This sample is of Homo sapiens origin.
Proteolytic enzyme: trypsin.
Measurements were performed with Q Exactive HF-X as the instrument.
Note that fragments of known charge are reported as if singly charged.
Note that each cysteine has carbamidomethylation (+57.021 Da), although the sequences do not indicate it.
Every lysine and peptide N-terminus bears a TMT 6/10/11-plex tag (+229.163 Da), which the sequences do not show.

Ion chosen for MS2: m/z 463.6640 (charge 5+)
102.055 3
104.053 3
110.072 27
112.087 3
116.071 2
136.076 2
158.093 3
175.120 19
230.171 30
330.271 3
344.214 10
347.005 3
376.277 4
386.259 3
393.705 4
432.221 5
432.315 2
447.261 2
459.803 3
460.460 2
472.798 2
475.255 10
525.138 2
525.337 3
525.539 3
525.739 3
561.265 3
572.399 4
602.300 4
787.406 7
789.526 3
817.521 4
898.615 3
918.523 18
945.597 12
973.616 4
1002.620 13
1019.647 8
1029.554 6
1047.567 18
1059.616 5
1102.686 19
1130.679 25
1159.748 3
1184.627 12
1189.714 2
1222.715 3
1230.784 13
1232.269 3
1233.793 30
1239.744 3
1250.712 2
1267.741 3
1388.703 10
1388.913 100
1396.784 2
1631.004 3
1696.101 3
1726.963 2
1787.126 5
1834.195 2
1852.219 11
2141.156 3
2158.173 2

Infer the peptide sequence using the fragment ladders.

Precursor record: m/z 463.6640 | charge 5+ | neutral mass 2313.284 Da.

y series (read from the C-terminus; start 19.018, water plus a proton):
y1 175.120: +156.102 = R
y? 432.221: +257.101 = perhaps A + W, or C(+57.02) + P, or E + Q (order unknown)
y? 561.265: +129.044 = E
y? 918.523: +357.258 = K(+229.16)
y? 1047.567: +129.044 = E
y? 1184.627: +137.060 = H
y? 1726.963: +542.336 = unidentified residues
From the last y ion to the whole peptide (MH+): 587.33 = unidentified residues

With a proton (1.007) as the starting point, the b ladder from the N-terminus reads:
b1 344.214: +343.207 = N with the terminal +229.16
b2 475.255: +131.041 = M
b4 945.597: +470.342 = perhaps K(+229.16) + L/I (order unknown)
b5 1002.620: +57.023 = G
b6 1130.679: +128.059 = Q
b7 1267.741: +137.062 = H
b8 1396.784: +129.043 = E

b 475.255 plus y 1726.963 differs from the neutral mass plus two protons by 113.08 = L/I
b 945.597 plus y 1726.963 differs from the neutral mass plus two protons by 357.26 = K(+229.16)

Putting the steps together: NMLKGQHEKE(257.101 Da)R. This is not a full sequence. Any L could be I.

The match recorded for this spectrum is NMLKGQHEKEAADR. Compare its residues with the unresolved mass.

257.101 = AAD (calculated 257.101)
Peptide mass: 2313.283 Da (calculated).

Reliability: almost certain
Interpreted peaks:
230.171  cleaved tag
110.072  immonium H
1130.679  b6
175.120  y1
1102.686  a6
1047.567  y7
918.523  y6
1002.620  b5
1184.627  y8
945.597  b4
475.255  b2
344.214  b1
1029.554  y7-H2O
432.221  y4
102.055  immonium E
158.093  y1-NH3
104.053  immonium M
561.265  y5
112.087  immonium R-NH3
1239.744  a7
1267.741  b7
1726.963  y11
1250.712  b7-NH3
1396.784  b8
447.261  a2